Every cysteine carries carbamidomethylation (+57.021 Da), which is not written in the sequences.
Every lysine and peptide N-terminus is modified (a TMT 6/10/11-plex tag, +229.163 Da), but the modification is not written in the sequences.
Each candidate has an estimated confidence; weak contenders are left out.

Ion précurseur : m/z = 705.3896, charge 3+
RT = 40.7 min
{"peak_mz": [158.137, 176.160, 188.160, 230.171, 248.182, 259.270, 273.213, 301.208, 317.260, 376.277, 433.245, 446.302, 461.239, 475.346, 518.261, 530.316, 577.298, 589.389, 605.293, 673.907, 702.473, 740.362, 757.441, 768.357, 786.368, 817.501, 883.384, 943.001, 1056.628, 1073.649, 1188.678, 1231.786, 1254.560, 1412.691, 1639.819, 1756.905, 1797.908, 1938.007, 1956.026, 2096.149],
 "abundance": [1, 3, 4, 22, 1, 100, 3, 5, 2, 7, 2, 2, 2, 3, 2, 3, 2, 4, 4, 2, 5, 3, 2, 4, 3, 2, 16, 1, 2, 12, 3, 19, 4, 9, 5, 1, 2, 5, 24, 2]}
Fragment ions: 376.28 is y1, 475.35 is y2, 589.39 is y3, 702.47 is y4, 817.50 is y5, 1231.79 is y7, 673.91 is y8++, 301.21 is b1, 461.24 is b2, 518.26 is b3, 605.29 is b4, 768.36 is b5, 883.38 is b6, 1412.69 is b9, 1639.82 is b11, 273.21 is a1, 433.25 is a2, 577.30 is a4, 740.36 is a5, 530.32 is internal N(+0.98)GK, 230.17 is cleaved tag
Candidate: ACGSYN(+0.98)GKDINVK 0.99
Mods: deamidation on N6 | Chemical formula: C83[13C]12H155N20[15N]3O28S | Intensity explained: 42% | Bonds covered: 11 of 12 | Organism: Bacillus subtilis | Measured neutral mass: 2113.147 Da | Order not shown by the fragments: G7-K8

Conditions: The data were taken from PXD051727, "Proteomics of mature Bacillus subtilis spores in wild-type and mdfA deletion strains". Derived from Bacillus subtilis PY79. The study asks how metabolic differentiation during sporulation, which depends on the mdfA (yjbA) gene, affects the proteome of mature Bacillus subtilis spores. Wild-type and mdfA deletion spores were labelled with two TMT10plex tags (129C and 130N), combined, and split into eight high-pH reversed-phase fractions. Conditions of this sample: strain: PY79; material: mature spores; extract: high pH reversed-phase peptide fraction; fraction: 4. The proteins had been digested by trypsin. Mass spectrometer: Orbitrap Fusion.